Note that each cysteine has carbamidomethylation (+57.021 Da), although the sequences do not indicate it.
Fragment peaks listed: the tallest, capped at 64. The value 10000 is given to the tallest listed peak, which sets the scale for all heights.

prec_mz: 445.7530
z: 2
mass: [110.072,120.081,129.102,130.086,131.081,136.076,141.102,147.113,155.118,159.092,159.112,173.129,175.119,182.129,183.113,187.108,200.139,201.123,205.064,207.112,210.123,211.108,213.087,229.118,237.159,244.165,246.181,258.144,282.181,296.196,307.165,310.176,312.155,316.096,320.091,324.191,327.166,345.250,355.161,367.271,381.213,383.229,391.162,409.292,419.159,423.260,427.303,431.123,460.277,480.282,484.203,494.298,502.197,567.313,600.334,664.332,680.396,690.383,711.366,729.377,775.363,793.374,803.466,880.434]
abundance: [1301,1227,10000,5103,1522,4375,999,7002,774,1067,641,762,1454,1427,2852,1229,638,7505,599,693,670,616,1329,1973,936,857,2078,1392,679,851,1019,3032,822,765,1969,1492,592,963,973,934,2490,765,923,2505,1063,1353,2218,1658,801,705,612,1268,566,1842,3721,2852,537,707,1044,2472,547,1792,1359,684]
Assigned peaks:
147.113: y1
423.260: y3
494.298: y4
680.396: y6
211.108: b2
310.176: b3
129.102: y1-H2O
130.086: y1-NH3
183.113: a2
282.181: a3
258.144: internal VSA
136.076: Imm-Y
Likeliest peptide: (-17.03)-QVVSAIYK (confident, 98%)
PTMs: cyclisation to pyroglutamate on the N-terminus
Molecular formula: C42H67N9O12
Share of listed intensity explained: 35%
Bond coverage: 5 of 7
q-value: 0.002
Neutral mass: 889.491 Da

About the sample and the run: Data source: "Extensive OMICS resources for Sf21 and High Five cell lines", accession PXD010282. Organisms in this study: Spodoptera frugiperda and Trichoplusia ni. Sample conditions: strain: Sf21; material: cells; extract: tryptic peptides, high pH reversed-phase prefractionated; method: MaxQuant Andromeda peak list, HCD FTMS. Proteolysis: trypsin. The peak lists were processed by MaxQuant, which moves fragments of known charge to their 1+ m/z.